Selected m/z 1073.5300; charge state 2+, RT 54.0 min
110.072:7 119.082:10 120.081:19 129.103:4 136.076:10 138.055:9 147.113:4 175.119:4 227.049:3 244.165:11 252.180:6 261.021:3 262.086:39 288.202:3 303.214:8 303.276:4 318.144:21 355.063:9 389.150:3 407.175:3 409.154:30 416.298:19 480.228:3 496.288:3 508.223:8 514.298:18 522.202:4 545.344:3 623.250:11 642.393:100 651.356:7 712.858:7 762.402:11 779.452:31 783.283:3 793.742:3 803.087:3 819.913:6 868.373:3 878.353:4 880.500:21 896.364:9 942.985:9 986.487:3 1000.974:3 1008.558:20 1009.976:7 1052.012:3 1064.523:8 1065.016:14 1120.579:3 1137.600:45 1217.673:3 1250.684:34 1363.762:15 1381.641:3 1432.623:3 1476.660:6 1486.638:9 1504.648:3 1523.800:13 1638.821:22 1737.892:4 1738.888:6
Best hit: TC(cam)FVDC(cam)LIEQTHPEIRK
Estimated confidence: 0.99
Chemical formula: C92H148N26O29S2 | Theoretical neutral mass: 2145.0347 Da | Intensity explained: 79% | Taxon: Homo sapiens
Fragment annotation:
147.113	y1
303.214	y2
416.298	y3
545.344	y4
642.393	y5
779.452	y6
880.500	y7
1008.558	y8
1137.600	y9
1250.684	y10
1363.762	y11
1523.800	y12
762.402	y12++
1638.821	y13
819.913	y13++
1737.892	y14
942.985	y15++
262.086	b2
409.154	b3
508.223	b4
623.250	b5
783.283	b6
896.364	b7
1504.648	b12
129.103	y1-H2O
1120.579	y9-NH3
878.353	b7-H2O
1486.638	b12-H2O
480.228	a4
868.373	a7
1476.660	a12
1064.523	precursor-H2O++
1065.016	precursor-NH3++
389.150	int(DC(cam)L)
407.175	int(C(cam)FV)
496.288	int(PEIR)
522.202	int(C(cam)FVD)
110.072	Imm-H
120.081	Imm-F
1738.888	y14 isotope

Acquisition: Sample origin: Homo sapiens. Conditions of this sample: strain: HEK293; material: cells; extract: total proteome; method: SILAC labelling; fraction: 10. Proteins were digested with trypsin. Fragmented using HCD.